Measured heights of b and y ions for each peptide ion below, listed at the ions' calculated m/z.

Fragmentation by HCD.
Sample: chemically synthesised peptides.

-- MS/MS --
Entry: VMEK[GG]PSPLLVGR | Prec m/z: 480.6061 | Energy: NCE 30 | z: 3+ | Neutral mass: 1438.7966
#mass RelativeIntensity assignment
175.119 12.00 y1
222.650 3.00 y4++
231.116 18.01 b2
232.140 20.00 y2
327.719 29.00 y6++
331.209 52.00 y3
350.178 2.00 b5++
360.159 6.00 b3
371.235 2.00 y7++
393.694 3.00 b6++
419.761 4.00 y8++
442.221 5.00 b7++
444.293 100.00 y4
498.763 2.00 b8++
540.830 14.00 y9++
557.377 38.99 y5
602.297 10.00 b4
605.351 2.00 y10++
654.430 64.01 y6
670.871 3.00 y11++
699.349 3.00 b5
741.462 13.00 y7
786.381 12.00 b6
838.515 77.00 y8
996.518 7.00 b8
1080.652 1.00 y9
1109.602 1.00 b9

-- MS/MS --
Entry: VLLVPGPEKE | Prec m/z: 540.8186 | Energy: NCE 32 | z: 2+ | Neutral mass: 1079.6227
#mass RelativeIntensity assignment
213.160 45.00 b2
276.155 3.00 y2
326.244 37.01 b3
328.666 6.00 y6++
425.312 3.00 b4
502.251 9.00 y4
559.272 7.00 y5
656.325 100.00 y6
755.393 14.00 y7
868.477 13.00 y8
981.562 3.00 y9

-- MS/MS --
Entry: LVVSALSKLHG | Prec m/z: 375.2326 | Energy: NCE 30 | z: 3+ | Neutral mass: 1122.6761
#mass RelativeIntensity assignment
213.098 79.00 y2
213.160 33.01 b2
271.158 1.00 y5++
326.182 31.01 y3
327.700 27.00 y6++
363.219 30.00 y7++
406.735 77.00 y8++
454.277 20.00 y4
456.269 27.00 y9++
505.803 2.00 y10++
541.309 87.01 y5
654.393 56.01 y6
725.430 46.00 y7
812.462 100.00 y8
911.531 3.00 y9